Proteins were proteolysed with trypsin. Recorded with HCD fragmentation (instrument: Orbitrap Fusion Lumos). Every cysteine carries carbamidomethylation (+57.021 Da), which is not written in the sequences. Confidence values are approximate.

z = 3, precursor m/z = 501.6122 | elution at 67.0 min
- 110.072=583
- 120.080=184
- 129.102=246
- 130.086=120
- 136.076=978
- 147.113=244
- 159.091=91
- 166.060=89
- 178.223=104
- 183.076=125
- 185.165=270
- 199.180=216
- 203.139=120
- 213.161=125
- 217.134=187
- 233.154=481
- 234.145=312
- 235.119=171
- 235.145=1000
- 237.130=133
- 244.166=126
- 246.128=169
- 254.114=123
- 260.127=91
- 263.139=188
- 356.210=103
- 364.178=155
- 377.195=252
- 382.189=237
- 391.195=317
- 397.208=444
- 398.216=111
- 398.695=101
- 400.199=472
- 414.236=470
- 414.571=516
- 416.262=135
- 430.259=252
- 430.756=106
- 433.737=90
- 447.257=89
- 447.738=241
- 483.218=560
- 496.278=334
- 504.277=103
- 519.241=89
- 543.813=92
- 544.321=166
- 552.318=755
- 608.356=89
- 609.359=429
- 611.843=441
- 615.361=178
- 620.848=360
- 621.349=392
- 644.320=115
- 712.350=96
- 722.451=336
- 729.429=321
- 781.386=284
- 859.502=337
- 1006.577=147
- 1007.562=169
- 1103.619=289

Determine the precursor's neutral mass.
Using (m/z − 1.00728) × 3, the mass is 1501.815 Da.

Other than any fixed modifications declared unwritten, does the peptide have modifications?
Negative.

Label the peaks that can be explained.
110.072: imm H
120.080: imm F
129.102: y1-H2O
130.086: y1-NH3
136.076: imm Y
147.113: y1
185.165: int(LV-CO)
213.161: int(LV)
234.145: y2
235.119: int(HP)
235.145: a2
263.139: b2
382.189: b3-H2O
391.195: b6(2+)
397.208: y3
398.216: int(FHL)
400.199: b3
414.236: y10(3+)
414.571: y10(3+)+i
430.259: y7(2+)
447.257: y11(3+)
447.738: b7(2+)
496.278: y4
504.277: b8(2+)
543.813: y9-NH3(2+)
552.318: y9(2+)
608.356: int(PFHLL)
609.359: y5
611.843: y10-H2O(2+)
620.848: y10(2+)
621.349: y10(2+)+i
644.320: b5
722.451: y6
781.386: b6
859.502: y7
1006.577: y8
1007.562: b8
1103.619: y9

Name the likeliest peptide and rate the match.
YVHPFHLLVYSK, 99%